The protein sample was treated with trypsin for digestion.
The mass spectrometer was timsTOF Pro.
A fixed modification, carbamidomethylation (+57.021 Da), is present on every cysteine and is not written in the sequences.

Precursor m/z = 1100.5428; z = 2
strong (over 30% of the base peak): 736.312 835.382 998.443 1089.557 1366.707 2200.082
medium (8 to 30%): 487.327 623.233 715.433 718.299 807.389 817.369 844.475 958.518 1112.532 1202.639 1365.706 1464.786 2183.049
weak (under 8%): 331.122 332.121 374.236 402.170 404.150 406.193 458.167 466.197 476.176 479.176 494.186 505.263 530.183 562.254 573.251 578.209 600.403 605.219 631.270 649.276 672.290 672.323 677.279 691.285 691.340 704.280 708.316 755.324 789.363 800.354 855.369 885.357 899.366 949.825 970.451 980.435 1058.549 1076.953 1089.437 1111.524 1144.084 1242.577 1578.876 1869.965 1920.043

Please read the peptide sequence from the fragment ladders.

For precursor m/z 1100.5428 and charge 2+: neutral mass 2199.071 Da.

y ions read from the C-terminal end; the starting point is water plus a proton (19.018):
y(n) 374.236: +355.218 = a gap of unknown composition
y(n) 487.327: +113.091 = L/I
y(n) 600.403: +113.076 = L/I
y(n) 715.433: +115.030 = D
y(n) 844.475: +129.042 = E
y(n) 958.518: +114.043 = N
y(n) 1089.557: +131.039 = M
y(n) 1202.639: +113.082 = L/I
y(n) 1365.706: +163.067 = Y
y(n) 1464.786: +99.080 = V
y(n) 1869.965: +405.179 = a gap of unknown composition
From the end of the y ladder to the whole peptide (MH+): 330.11 = a gap of unknown composition

From a start of one proton (1.007), the b ions read from the N-terminal end:
b(n) 331.122: +330.115 = a gap of unknown composition
b(n) 494.186: +163.064 = Y
b(n) 623.233: +129.047 = E
b(n) 736.312: +113.079 = L/I
b(n) 835.382: +99.070 = V
b(n) 998.443: +163.061 = Y
b(n) 1111.524: +113.081 = L/I
b(n) 1242.577: +131.053 = M

Putting the steps together: [330.115]YELVYLMNEDLL[355.218]. This is not a full sequence. L = Leu or Ile.

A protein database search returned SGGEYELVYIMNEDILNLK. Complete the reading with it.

330.115 = SGGE (calculated 330.118)
355.218 = NLK (calculated 355.222)
The peptide's calculated mass is 2199.077 Da.

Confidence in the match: high, 99%
Fragment matches:
mz,ion
331.122,b(4)+
374.236,y(3)+
406.193,internal-YEL
476.176,b(5)-H2O+
479.176,internal-GEYE
487.327,y(4)+
494.186,b(5)+
505.263,internal-YELV
600.403,y(5)+
605.219,b(6)-H2O+
623.233,b(6)+
708.316,a(7)+
715.433,y(6)+
718.299,b(7)-H2O+
736.312,b(7)+
807.389,a(8)+
817.369,b(8)-H2O+
835.382,b(8)+
844.475,y(7)+
958.518,y(8)+
970.451,a(9)+
980.435,b(9)-H2O+
998.443,b(9)+
1089.557,y(9)+
1111.524,b(10)+
1112.532,b(10)+ 13C
1202.639,y(10)+
1242.577,b(11)+
1365.706,y(11)+
1464.786,y(12)+
1869.965,y(15)+
2200.082,prec+